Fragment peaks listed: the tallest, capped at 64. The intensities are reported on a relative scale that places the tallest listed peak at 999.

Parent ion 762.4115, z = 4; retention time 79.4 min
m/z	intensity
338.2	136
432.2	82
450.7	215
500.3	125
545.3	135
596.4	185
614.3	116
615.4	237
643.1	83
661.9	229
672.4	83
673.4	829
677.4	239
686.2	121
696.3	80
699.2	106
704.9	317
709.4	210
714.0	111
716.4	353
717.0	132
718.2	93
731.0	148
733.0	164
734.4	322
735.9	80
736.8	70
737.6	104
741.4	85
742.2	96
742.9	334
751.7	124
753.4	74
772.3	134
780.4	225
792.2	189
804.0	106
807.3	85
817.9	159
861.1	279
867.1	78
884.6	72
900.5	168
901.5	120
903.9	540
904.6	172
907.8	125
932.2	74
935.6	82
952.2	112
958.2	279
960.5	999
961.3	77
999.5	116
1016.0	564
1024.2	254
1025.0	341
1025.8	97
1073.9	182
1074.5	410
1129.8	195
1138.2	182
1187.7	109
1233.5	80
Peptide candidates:
* (+229.16)-DSLQVQVQGNQIHHLGQLLLEEYR (secure)
Protein match: Eukaryotic translation initiation factor 2D (Eif2d, Q61211)
Residues: 529-552
Species: Mus musculus
Residues the ladder does not order: D1-S2, N10-H13, L15-Q17, Y23-R24
Identified fragments:
338.2: y2
432.2: b2
545.3: b3
596.4: y4
673.4: b4
686.2: y11^2
704.9: b17^3
709.4: y5
716.4: y18^3
772.3: b5
780.4: b19^3
861.1: b21^3
900.5: b6
901.5: b6 13C
903.9: b22^3
907.8: b14^2
932.2: y15^2
935.6: y7
960.5: y16^2
999.5: b7
1025.0: y17^2
1074.5: y18^2
1138.2: y19^2
1187.7: y20^2
1233.5: y10

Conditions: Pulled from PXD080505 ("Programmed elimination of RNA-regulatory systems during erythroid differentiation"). Organisms in this study: Homo sapiens and Mus musculus. Sample details: material: sorted blood reticulocytes; method: TMT multiplexed, SPS-MS3 with FAIMS; fraction: BPRP fraction 07. Proteins were cut into peptides with trypsin. Acquired with CID fragmentation. Fragment masses are of low resolution, good to about 0.5 m/z.